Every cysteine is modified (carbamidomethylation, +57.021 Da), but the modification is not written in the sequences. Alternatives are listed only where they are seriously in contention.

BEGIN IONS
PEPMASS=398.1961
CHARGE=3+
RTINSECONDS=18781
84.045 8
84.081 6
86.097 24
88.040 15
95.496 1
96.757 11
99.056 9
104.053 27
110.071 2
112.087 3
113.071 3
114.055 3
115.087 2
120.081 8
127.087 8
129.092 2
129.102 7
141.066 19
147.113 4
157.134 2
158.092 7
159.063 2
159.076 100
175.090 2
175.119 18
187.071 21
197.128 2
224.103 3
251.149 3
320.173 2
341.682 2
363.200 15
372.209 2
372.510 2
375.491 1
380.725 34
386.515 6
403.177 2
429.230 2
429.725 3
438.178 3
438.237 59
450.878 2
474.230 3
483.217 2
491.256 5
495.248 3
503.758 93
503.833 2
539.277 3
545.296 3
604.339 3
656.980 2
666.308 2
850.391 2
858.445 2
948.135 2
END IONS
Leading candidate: DAMDRLQSTR 99%
Mods: none
Theoretical neutral mass: 1191.5666 Da
Matched intensity: 78%
Bonds covered: 8 of 9
Measured neutral mass: 1191.566 Da
Annotated peaks: 84.045 -> imm(Q-NH3), 86.097 -> imm(L/I), 88.040 -> a1, 104.053 -> imm(M), 112.087 -> imm(R-NH3), 158.092 -> y1-NH3, 159.076 -> a2, 175.119 -> y1, 187.071 -> b2, 363.200 -> y3, 372.209 -> y6-NH3²⁺, 380.725 -> y6²⁺, 403.177 -> int(MDR), 429.230 -> y7-H2O²⁺, 429.725 -> y7-NH3²⁺, 438.237 -> y7²⁺, 474.230 -> y4-NH3, 491.256 -> y4, 495.248 -> y8-NH3²⁺, 503.758 -> y8²⁺, 539.277 -> y9²⁺, 604.339 -> y5, 858.445 -> y7-NH3

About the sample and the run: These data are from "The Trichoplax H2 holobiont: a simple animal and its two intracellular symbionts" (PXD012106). Taxonomy: Trichoplax sp. H2. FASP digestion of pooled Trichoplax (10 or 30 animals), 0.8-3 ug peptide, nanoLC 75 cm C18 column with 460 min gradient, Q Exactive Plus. Protease: trypsin. Fragmentation | HCD.